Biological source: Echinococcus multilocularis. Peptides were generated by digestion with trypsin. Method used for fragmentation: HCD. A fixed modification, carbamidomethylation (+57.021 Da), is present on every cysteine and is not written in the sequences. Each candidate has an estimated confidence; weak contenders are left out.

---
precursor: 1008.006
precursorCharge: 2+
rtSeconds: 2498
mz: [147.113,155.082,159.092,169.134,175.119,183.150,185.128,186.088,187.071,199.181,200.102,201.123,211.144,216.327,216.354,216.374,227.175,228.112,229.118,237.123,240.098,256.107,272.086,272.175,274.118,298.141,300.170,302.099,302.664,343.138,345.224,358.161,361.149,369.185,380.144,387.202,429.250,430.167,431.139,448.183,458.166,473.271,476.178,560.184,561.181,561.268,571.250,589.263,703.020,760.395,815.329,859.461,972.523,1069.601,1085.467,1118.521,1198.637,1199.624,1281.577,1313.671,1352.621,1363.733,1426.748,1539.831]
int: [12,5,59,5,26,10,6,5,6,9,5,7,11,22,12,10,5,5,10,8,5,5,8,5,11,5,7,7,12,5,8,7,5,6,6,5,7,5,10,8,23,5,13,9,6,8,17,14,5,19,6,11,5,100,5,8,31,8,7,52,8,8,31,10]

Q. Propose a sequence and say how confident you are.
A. DSSWLIDEPIVTNAEAVR
Reliability: very strong

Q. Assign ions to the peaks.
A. [(175.119, "y1+"), (345.224, "y3+"), (760.395, "y7+"), (859.461, "y8+"), (1069.601, "y10+"), (1198.637, "y11+"), (1313.671, "y12+"), (1426.748, "y13+"), (1539.831, "y14+"), (476.178, "b4+"), (589.263, "b5+"), (272.086, "b3-H2O+"), (458.166, "b4-H2O+"), (571.250, "b5-H2O+"), (448.183, "a4+"), (561.268, "a5+"), (183.150, "internal PI-CO"), (186.088, "internal NA"), (199.181, "internal LI-CO"), (201.123, "internal VT"), (211.144, "internal PI"), (227.175, "internal LI"), (229.118, "internal ID"), (256.107, "internal SW-H2O"), (272.175, "internal WL-CO"), (274.118, "internal SW"), (300.170, "internal WL"), (343.138, "internal SSW-H2O"), (358.161, "internal IDE"), (361.149, "internal SSW"), (387.202, "internal SWL"), (159.092, "imm W")]

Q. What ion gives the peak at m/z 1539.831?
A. For m/z 1539.831, the assignment is y14+: the last 14 residues (LIDEPIVTNAEAVR), charge 1+.

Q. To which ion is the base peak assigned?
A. Ion: y10+. m/z: 1069.601. Corresponds to the last 10 residues (PIVTNAEAVR), charge 1+.

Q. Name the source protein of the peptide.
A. Ubiquitin thioesterase OTU (EmuJ_000825650, A0A068Y7A6), residues 141 to 158.